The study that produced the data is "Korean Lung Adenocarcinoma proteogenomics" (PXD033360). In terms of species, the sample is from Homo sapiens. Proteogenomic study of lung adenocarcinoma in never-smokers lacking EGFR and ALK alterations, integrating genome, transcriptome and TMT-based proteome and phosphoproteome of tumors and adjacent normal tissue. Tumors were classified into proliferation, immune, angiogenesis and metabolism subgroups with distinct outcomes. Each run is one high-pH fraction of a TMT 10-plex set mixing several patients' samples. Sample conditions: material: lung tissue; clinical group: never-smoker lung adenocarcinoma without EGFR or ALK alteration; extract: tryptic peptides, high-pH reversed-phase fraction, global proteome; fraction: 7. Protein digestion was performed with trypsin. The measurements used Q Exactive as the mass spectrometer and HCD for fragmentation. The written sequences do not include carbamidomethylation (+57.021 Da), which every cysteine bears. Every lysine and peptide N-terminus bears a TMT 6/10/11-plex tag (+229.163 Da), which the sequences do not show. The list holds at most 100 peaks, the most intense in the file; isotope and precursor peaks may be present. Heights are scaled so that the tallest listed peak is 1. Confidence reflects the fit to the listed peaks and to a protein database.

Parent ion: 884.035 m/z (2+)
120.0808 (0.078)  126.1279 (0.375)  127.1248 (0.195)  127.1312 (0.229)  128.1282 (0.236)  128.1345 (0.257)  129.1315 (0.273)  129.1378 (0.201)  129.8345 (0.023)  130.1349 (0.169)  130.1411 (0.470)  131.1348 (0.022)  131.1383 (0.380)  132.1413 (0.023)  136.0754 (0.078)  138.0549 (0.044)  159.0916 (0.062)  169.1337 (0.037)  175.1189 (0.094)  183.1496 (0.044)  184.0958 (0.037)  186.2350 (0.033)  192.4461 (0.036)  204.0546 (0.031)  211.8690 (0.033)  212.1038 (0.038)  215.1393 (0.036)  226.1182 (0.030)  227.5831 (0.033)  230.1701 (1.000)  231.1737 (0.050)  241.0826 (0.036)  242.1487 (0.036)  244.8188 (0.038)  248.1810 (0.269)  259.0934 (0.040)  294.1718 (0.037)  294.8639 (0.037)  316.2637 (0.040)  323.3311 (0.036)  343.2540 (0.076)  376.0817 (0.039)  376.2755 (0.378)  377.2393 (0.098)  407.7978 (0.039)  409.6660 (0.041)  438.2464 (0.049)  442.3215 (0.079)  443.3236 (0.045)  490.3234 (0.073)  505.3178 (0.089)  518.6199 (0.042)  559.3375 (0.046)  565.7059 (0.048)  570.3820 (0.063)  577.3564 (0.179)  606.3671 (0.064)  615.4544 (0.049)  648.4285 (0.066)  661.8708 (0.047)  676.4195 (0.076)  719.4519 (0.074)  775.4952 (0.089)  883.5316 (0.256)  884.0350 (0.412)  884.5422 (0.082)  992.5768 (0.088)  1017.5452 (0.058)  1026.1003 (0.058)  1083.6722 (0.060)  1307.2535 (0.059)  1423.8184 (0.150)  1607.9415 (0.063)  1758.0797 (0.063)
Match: FLSVVSSVLTEK
Estimated probability: 0.99
Calculated monoisotopic mass: 1766.0595 Da
Explained intensity: 68%
Bond coverage: 9 of 11
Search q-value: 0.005
Protein's organism: Homo sapiens
Precursor neutral mass: 1766.055 Da
Order taken from the database: S6-V8
Ion assignments: 120.0808 [immonium F] | 126.1279 [tag reporter] | 127.1248 [tag reporter] | 127.1312 [tag reporter] | 128.1282 [tag reporter] | 128.1345 [tag reporter] | 129.1315 [tag reporter] | 129.1378 [tag reporter] | 130.1349 [tag reporter] | 130.1411 [tag reporter] | 131.1348 [tag reporter] | 131.1383 [tag reporter] | 132.1413 [tag reporter 13C] | 230.1701 [intact tag] | 231.1737 [intact tag 13C] | 376.2755 [y1] | 377.2393 [b1] | 490.3234 [b2] | 505.3178 [y2] | 577.3564 [b3] | 606.3671 [y3] | 648.4285 [a4] | 676.4195 [b4] | 719.4519 [y4] | 775.4952 [b5] | 884.0350 [precursor++] | 884.5422 [precursor++ 13C] | 992.5768 [y7]